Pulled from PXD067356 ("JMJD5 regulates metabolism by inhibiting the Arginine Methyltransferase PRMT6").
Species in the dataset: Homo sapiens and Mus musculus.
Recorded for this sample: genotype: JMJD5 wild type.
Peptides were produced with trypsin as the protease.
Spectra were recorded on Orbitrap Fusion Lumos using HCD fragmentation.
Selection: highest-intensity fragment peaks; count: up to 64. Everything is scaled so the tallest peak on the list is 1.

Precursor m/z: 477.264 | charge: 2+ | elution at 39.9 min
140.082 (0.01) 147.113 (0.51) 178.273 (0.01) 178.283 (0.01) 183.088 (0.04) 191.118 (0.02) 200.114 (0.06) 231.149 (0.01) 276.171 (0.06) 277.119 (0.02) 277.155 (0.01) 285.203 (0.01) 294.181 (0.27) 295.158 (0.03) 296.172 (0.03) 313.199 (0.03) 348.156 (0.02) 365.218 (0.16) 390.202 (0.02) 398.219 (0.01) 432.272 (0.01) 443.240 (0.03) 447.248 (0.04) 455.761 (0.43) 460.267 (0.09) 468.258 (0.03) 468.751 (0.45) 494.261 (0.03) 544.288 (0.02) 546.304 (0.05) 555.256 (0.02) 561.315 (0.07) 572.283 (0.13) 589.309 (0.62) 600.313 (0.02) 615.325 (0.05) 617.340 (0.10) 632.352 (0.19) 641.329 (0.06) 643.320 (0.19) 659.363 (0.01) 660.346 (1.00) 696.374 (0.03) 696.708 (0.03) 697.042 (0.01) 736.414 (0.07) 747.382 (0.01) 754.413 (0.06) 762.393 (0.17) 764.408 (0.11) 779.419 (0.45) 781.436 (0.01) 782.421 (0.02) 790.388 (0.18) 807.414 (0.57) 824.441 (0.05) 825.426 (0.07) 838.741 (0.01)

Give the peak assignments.
mz,ion
147.113,y1 +K
294.181,y2 +F
365.218,y3 +A
494.261,y4 +E
641.329,y5 +F
754.413,y6 +I
200.114,b1 +[Carbamyl]-R
313.199,b2 +I
460.267,b3 +F
589.309,b4 +E
295.158,b4²⁺
660.346,b5 +A
807.414,b6 +F
276.171,y2-H2O
277.155,y2-NH3
296.172,b2-NH3
443.240,b3-NH3
572.283,b4-NH3
643.320,b5-NH3
790.388,b6-NH3
285.203,a2
432.272,a3
561.315,a4
632.352,a5
779.419,a6
468.258,precursor-H2O²⁺
468.751,precursor-NH3²⁺
277.119,internal FE
348.156,internal FEA
390.202,internal IFE

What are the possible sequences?
#1 [Carbamyl]-RIFEAFK: fairly confident, 90%

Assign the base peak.
That's b5 at m/z 660.346, in other words the first 5 residues (RIFEA), charge 1+.

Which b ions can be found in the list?
b1, b2, b3, b4, b5 and b6.